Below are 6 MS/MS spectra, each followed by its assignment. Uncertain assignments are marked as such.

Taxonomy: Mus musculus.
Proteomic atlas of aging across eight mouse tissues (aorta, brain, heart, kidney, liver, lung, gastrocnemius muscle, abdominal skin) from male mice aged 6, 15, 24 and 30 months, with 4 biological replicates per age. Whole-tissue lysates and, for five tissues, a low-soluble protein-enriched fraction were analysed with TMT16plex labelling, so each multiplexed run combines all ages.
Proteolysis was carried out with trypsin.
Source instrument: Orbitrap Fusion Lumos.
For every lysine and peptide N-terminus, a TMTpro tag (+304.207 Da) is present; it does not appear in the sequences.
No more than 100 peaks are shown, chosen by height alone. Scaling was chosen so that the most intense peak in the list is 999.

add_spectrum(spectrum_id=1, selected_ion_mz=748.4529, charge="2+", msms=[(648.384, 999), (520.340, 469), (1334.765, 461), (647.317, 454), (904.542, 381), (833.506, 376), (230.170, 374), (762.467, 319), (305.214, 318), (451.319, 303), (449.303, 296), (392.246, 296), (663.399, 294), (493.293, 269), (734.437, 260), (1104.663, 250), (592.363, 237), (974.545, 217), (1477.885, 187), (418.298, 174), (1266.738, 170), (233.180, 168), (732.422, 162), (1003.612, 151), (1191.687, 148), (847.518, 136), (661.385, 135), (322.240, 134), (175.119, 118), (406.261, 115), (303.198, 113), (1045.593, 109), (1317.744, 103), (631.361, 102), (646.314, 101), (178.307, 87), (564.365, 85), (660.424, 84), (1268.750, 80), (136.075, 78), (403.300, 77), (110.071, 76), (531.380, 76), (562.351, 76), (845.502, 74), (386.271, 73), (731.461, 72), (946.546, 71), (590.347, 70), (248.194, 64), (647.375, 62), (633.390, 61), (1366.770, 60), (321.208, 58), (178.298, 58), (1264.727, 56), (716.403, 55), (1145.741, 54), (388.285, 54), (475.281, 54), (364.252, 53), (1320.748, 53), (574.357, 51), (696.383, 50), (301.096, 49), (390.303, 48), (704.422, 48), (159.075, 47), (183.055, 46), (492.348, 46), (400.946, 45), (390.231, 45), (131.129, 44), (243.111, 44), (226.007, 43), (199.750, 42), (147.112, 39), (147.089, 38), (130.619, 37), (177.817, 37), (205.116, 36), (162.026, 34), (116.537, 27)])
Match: unidentified
Measured neutral mass: 1494.891 Da

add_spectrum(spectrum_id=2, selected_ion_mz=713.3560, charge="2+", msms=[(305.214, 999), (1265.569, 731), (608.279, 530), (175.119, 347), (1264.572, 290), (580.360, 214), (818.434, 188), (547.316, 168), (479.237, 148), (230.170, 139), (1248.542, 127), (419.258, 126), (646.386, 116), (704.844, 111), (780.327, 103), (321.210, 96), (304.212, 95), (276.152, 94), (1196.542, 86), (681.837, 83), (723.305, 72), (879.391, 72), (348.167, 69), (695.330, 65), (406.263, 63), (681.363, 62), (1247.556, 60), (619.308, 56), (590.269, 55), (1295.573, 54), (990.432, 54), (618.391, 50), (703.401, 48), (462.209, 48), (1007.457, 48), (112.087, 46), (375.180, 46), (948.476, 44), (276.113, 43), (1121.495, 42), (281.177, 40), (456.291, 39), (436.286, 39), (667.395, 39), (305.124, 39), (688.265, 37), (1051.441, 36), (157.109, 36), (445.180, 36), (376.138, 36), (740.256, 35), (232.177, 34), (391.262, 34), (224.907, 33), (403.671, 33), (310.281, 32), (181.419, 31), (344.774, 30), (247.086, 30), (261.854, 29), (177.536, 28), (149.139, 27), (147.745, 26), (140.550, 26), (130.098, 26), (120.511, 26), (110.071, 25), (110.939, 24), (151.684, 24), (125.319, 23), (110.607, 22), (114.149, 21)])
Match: unassigned
Measured neutral mass: 1424.697 Da

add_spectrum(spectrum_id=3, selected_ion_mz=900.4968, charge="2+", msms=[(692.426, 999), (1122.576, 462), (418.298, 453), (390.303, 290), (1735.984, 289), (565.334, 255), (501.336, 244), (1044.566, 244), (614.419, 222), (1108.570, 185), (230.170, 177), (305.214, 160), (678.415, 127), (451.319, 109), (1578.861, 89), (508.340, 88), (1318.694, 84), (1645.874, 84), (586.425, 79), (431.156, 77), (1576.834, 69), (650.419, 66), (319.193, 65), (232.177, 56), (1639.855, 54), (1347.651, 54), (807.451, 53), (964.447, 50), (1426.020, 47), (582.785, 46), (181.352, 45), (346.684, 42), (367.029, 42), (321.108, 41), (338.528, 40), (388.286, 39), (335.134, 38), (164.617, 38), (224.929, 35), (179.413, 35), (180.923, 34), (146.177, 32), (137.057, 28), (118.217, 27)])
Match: unknown
Measured neutral mass: 1798.979 Da

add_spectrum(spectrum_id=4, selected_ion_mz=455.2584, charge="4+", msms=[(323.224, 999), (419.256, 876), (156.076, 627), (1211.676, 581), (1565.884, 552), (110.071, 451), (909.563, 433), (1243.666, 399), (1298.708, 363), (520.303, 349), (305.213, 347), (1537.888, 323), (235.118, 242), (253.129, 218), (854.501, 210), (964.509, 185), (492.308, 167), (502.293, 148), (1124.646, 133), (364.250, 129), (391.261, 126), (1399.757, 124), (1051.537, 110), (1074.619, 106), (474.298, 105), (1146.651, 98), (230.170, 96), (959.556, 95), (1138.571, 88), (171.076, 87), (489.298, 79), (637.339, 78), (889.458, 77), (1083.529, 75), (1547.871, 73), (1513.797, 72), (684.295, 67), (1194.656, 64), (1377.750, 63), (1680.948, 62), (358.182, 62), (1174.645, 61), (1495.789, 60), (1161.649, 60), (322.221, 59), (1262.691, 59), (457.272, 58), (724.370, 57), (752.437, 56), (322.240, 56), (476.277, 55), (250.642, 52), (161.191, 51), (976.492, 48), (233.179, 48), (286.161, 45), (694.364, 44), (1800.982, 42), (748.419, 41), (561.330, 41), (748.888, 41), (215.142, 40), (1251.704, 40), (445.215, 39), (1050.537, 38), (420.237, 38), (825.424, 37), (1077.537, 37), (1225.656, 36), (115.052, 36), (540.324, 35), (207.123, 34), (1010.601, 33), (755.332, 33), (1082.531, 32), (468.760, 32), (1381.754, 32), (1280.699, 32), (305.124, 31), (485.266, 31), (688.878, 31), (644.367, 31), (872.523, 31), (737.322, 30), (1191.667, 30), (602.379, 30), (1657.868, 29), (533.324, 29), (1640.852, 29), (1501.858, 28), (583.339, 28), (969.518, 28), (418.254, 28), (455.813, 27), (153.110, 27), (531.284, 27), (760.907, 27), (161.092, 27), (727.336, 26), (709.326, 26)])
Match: unassigned
Measured neutral mass: 1817.004 Da

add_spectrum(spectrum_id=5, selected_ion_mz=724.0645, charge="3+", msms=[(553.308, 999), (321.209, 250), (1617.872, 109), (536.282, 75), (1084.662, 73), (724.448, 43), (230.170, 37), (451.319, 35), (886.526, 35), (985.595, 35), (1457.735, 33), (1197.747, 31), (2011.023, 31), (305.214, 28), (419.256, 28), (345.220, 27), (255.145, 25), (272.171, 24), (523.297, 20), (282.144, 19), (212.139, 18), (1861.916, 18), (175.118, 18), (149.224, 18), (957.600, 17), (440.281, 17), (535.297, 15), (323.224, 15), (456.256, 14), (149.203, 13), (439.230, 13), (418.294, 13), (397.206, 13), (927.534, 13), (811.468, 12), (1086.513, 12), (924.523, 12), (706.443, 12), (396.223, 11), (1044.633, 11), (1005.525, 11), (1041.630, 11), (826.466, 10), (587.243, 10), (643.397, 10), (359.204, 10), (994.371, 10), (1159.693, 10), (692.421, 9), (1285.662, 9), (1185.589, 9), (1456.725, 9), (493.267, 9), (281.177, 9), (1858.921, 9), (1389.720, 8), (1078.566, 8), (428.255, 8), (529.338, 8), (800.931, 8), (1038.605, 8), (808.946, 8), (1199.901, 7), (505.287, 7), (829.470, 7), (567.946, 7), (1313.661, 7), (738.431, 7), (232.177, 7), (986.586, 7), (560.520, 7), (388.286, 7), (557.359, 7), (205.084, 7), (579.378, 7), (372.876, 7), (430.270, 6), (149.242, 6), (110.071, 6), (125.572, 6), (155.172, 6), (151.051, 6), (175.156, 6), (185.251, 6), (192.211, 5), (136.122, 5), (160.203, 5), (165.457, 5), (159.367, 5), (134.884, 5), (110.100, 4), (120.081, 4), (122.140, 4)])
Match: unassigned
Measured neutral mass: 2169.172 Da

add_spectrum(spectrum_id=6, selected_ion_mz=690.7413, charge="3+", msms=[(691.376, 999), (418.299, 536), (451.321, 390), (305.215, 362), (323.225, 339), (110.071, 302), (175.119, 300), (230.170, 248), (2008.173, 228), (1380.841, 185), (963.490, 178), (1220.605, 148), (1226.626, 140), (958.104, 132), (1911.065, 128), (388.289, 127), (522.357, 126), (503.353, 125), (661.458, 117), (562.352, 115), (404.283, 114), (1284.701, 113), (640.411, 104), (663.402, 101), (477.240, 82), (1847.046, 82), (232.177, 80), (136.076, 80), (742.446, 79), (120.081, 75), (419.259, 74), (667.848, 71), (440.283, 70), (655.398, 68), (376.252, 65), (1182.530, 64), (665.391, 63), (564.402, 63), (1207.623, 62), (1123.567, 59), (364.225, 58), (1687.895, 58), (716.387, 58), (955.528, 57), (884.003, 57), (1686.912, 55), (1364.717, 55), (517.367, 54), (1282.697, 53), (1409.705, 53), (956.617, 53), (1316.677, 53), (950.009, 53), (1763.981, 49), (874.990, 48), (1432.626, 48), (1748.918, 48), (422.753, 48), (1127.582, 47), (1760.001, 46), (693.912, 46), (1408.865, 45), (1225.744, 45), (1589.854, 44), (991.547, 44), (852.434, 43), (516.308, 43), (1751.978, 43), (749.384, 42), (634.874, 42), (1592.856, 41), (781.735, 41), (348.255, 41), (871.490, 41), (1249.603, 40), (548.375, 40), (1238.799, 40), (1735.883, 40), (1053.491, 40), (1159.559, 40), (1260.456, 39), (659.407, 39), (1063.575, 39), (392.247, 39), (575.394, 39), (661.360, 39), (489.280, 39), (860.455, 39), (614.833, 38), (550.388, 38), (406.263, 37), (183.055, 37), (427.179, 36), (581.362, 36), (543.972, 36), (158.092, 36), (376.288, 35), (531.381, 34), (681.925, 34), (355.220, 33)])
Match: none found
Measured neutral mass: 2069.202 Da